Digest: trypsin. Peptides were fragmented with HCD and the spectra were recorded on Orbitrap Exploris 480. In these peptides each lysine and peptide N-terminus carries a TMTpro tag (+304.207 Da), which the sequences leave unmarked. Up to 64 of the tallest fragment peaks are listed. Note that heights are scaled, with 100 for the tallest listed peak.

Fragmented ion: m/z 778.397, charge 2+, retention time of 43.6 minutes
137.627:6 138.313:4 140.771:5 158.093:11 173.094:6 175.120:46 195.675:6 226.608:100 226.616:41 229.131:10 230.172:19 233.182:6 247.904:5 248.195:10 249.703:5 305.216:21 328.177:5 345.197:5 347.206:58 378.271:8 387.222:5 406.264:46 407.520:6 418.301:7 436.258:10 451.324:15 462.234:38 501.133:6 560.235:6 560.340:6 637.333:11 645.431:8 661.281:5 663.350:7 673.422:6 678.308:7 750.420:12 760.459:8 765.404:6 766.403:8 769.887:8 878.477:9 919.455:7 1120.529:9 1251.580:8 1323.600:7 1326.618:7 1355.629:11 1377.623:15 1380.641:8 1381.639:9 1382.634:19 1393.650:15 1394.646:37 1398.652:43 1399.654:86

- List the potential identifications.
  MNSLQTDDTAR
Estimated probability: 99%
Other contenders: nothing close

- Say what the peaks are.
  y1-NH3 (158.093), y1 (175.120), y2-NH3 (229.131), whole tag (305.216), y3 (347.206), b1 (436.258), y4 (462.234), y5-NH3 (560.235), b3 (637.333), y6-NH3 (661.281), y6 (678.308), b4 (750.420), precursor-NH3²⁺ (769.887), b5 (878.477), y8 (919.455), y10 (1120.529)

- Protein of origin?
  Ig heavy chain V region MOPC 141 (P01819), residues 101 to 111 (not unique: other genes encoding it, 7).

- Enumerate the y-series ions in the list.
  y1, y3, y4, y6, y8 and y10.

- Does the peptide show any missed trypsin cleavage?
  None present.